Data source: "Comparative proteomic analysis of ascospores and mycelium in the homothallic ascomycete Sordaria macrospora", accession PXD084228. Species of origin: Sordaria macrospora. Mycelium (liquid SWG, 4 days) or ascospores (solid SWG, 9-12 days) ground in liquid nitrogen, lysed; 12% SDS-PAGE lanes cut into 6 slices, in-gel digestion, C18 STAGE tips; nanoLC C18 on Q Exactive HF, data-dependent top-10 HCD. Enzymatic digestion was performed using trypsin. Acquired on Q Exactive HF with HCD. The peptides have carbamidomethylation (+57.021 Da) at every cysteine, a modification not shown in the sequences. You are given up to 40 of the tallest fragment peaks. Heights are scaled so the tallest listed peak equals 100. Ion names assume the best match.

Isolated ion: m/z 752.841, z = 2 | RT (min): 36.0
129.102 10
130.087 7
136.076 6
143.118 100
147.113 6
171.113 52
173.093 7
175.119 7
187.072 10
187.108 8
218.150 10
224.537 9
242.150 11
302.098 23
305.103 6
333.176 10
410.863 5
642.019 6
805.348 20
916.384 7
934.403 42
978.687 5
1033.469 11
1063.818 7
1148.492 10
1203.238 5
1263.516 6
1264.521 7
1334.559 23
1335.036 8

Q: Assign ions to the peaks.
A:
147.11  y1
218.15  y2
333.18  y3
805.35  y7
934.40  y8
1033.47  y9
1148.49  y10
1263.52  y11
1334.56  y12
171.11  b2
242.15  b3
129.10  y1-H2O
130.09  y1-NH3
916.38  y8-H2O
143.12  a2
187.07  int AD
302.10  int ADD
1264.52  y11+i

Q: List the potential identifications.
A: GIADDVEDDELDAK
Chance of being right: 99%
Alternatives: none in contention

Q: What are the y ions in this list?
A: y1, y2, y3, y7, y8, y9, y10, y11 and y12.

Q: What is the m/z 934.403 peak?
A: Peak at m/z 934.403, assigned y8: the last 8 residues (EDDELDAK), charge 1+.

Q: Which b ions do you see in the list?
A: b2 and b3.

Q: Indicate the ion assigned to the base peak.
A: It is a2 at m/z 143.118: the first 2 residues (GI), charge 1+, minus CO.